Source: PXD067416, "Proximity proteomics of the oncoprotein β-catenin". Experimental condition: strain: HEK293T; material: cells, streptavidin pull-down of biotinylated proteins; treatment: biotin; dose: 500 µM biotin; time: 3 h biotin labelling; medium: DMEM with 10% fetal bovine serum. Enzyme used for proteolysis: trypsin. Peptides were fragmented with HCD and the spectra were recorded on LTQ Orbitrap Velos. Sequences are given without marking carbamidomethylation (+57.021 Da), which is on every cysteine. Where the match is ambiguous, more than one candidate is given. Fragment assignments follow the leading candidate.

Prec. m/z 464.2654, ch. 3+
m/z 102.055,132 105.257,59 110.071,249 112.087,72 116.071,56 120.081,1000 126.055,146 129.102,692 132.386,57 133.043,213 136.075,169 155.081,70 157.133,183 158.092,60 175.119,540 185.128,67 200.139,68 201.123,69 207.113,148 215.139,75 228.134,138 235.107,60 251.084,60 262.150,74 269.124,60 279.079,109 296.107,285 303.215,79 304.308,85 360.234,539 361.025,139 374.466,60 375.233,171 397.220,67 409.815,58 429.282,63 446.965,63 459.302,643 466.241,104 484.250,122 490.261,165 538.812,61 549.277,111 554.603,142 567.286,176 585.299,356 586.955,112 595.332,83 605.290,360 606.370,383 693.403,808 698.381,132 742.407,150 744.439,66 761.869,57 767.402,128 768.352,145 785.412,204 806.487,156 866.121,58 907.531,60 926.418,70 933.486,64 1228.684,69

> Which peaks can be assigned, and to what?
112.087: imm. R-NH3
120.081: imm. F
155.081: int(GP)
158.092: y1-NH3
175.119: y1
201.123: int(LS)
207.113: int(SF-CO)
215.139: int(TL)
235.107: int(SF)
269.124: int(GGPG)
303.215: y2
360.234: y3
397.220: b5
459.302: y4
466.241: b6-H2O
484.250: b6
567.286: b7-H2O
585.299: b7
606.370: y5
693.403: y6
698.381: b8
767.402: b9-H2O
785.412: b9
806.487: y7
907.531: y8

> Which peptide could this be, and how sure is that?
KGGPGSTLSFVGKR (99%)

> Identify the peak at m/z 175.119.
Ion y1 is the peak at m/z 175.119: the last residue (R), charge 1+.

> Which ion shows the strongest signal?
The peak at m/z 120.081 comes from imm. F, that is, the immonium ion of phenylalanine.